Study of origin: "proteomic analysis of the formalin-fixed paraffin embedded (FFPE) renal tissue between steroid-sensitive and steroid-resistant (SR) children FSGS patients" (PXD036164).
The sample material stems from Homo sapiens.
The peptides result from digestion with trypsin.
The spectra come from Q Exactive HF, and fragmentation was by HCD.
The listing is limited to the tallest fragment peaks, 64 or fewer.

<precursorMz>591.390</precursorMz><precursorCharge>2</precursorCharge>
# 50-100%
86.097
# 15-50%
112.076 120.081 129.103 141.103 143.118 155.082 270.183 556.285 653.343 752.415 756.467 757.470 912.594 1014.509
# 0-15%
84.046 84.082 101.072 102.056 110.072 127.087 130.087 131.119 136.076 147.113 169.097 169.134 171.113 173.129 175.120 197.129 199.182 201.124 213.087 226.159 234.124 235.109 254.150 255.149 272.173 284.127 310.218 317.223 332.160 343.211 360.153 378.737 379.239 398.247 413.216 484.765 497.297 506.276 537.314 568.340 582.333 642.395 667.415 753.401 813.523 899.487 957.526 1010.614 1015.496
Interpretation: LK(fo)VGLQVVAVK
Assignment confidence: tentative
Not ruled out: (fo)-LKVGLQVVAVK, tentative
Positional isomers that this scan does not fully resolve.
Protein match: 60 kDa heat shock protein, mitochondrial (HSPD1, P10809)
Position in protein: 291-301
Taxon: Homo sapiens
Interpreted peaks (top candidate):
* 84.046 = immonium Q-NH3
* 84.082 = immonium K-NH3
* 86.097 = immonium L/I
* 101.072 = immonium Q
* 129.103 = y1-H2O
* 130.087 = y1-NH3
* 147.113 = y1
* 270.183 = b2
* 317.223 = y3
* 667.415 = b6
* 813.523 = y8
* 912.594 = y9